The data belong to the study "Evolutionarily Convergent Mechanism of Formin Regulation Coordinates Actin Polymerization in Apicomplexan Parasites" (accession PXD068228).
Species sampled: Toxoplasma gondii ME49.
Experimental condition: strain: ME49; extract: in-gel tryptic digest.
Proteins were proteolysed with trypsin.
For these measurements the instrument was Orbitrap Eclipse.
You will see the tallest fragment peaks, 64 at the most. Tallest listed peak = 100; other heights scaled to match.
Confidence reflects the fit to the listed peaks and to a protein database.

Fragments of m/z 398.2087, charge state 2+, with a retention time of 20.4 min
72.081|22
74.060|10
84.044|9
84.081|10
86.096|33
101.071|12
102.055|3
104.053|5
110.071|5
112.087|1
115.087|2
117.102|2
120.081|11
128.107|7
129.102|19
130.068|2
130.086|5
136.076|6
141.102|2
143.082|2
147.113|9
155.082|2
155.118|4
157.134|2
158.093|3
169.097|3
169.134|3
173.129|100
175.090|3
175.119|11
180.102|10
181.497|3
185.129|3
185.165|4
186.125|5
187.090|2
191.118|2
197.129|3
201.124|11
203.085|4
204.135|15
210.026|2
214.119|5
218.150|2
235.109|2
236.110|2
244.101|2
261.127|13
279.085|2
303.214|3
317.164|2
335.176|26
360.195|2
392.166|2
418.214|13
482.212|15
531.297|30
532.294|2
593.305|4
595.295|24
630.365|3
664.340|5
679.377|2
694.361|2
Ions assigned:
- 147.113: y1 +K
- 204.135: y2 +G
- 335.176: y3 +M
- 482.212: y4 +M(+15.99)
- 595.295: y5 +I
- 694.361: y6 +V
- 201.124: b2 +TV
- 129.102: y1-H2O
- 130.086: y1-NH3
- 186.125: y2-H2O
- 317.164: y3-H2O
- 418.214: y4-CH4SO
- 531.297: y5-CH4SO
- 630.365: y6-CH4SO
- 74.060: a1
- 173.129: a2
- 261.127: int. IM(+15.99)
- 279.085: int. M(+15.99)M
- 360.195: int. VIM(+15.99)
- 392.166: int. IM(+15.99)M
- 72.081: V immonium
- 84.081: K-NH3 immonium
- 86.096: L/I immonium
- 104.053: M immonium
Plausible peptides:
1. TVIM(+15.99)MGK	almost certain
Modifications: oxidation on M4 | Molecular formula: C33H62N8O10S2 | Calculated mass: 794.4030 Da | Mass error: -0.2 ppm | Bonds covered: 6 of 6 | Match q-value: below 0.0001 | Protein match: Translation elongation factor 2 family protein, putative (TGME49_205470, S8F5K7) | Measured neutral mass: 794.403 Da